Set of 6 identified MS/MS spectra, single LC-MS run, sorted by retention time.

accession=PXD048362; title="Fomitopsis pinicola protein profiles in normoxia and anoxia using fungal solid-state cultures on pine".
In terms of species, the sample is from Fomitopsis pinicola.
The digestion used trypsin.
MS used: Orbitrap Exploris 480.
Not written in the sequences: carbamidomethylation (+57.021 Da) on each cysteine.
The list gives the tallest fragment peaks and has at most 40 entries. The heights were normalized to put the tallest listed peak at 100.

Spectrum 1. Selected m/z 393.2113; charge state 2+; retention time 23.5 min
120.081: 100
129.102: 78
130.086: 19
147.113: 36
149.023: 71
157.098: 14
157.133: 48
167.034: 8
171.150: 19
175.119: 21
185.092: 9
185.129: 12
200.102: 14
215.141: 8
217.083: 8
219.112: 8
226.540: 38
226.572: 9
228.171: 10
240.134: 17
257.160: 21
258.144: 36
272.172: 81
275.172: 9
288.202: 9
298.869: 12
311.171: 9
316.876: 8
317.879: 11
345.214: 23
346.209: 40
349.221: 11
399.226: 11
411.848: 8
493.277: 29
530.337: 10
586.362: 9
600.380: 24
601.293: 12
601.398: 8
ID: ALDVDPR 90%
Theoretical neutral mass: 784.4079 Da; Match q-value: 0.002
Peaks accounted for: y(1) = 175.119; y(2) = 272.172; y(5) = 601.293; b(2) = 185.129; b(4) = 399.226; a(2) = 157.133

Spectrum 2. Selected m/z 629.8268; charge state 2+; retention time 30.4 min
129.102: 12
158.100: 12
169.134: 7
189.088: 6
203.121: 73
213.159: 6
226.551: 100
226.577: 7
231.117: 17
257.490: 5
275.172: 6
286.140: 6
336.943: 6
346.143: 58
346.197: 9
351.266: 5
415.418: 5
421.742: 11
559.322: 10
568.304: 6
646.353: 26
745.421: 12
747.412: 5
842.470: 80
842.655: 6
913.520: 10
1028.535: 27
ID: MVDAPVSGGVAGAK 99%
Theoretical neutral mass: 1257.6387 Da; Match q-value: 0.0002; From protein: 3-hydroxyisobutyrate dehydrogenase (FOMPIDRAFT_1163438, S8E4X5)
Peaks accounted for: y(3) = 275.172; y(7) = 559.322; y(8) = 646.353; y(9) = 745.421; y(10) = 842.470; y(10)++ = 421.742; y(11) = 913.520; y(12) = 1028.535; b(2) = 231.117; b(3) = 346.143; y(1)-H2O = 129.102; a(2) = 203.121; internal VDA = 286.140

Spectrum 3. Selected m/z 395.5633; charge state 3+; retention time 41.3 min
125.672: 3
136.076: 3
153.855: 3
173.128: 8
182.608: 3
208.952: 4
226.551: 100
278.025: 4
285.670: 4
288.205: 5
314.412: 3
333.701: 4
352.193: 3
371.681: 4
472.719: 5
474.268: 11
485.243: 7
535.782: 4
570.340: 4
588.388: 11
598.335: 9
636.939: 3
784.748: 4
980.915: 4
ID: VRDNLLGELR 90%
Theoretical neutral mass: 1183.6673 Da; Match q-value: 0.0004
Peaks accounted for: y(2) = 288.205; y(4) = 474.268; b(4) = 485.243; b(5) = 598.335; y(5)-NH3++ = 285.670

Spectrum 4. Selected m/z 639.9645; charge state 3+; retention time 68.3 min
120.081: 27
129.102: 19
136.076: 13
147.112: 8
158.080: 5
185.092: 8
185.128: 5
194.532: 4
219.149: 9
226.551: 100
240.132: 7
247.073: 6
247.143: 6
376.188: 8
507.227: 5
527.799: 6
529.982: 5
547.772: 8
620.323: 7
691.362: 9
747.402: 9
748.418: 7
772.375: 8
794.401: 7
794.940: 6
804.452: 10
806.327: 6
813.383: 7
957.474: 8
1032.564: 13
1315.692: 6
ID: QTGQFFDHYIDSFGQK 90%
Theoretical neutral mass: 1916.8693 Da; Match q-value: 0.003; From protein: Protein kinase domain-containing protein (FOMPIDRAFT_1112907, S8EIJ1)
Peaks accounted for: y(1) = 147.112; y(4)++ = 240.132; y(7) = 794.401; y(8) = 957.474; y(9)++ = 547.772; y(1)-H2O = 129.102; Imm-F = 120.081; Imm-Y = 136.076

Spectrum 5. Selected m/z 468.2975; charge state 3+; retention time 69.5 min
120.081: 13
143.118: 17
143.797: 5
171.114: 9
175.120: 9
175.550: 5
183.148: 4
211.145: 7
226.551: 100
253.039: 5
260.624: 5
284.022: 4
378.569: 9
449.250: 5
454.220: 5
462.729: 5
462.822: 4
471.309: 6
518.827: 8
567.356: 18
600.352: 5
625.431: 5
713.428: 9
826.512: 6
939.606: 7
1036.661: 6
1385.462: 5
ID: GLVPPLLLEAPKR 99%
Theoretical neutral mass: 1401.8708 Da; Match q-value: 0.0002; From protein: Mitochondrial carrier (FOMPIDRAFT_1030957, S8E284)
Peaks accounted for: y(1) = 175.120; y(4) = 471.309; y(5) = 600.352; y(6) = 713.428; y(7) = 826.512; y(8) = 939.606; y(9) = 1036.661; y(9)++ = 518.827; y(10)++ = 567.356; b(2) = 171.114; a(2) = 143.118

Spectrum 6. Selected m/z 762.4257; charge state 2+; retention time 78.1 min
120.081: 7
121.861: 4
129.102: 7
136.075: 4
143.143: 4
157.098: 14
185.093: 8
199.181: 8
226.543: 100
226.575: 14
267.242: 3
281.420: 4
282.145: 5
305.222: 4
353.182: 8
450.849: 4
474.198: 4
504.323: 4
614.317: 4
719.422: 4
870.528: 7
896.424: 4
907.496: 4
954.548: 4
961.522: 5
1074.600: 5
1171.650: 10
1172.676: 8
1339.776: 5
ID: SPPAPGFPTELLVAK 90%
Theoretical neutral mass: 1522.8395 Da; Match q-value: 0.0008; From protein: Actin-like ATPase domain-containing protein (FOMPIDRAFT_1024442, S8E252)
Peaks accounted for: y(8) = 870.528; y(13) = 1339.776; b(2) = 185.093; b(3) = 282.145; b(4) = 353.182; y(1)-H2O = 129.102; a(2) = 157.098; Imm-F = 120.081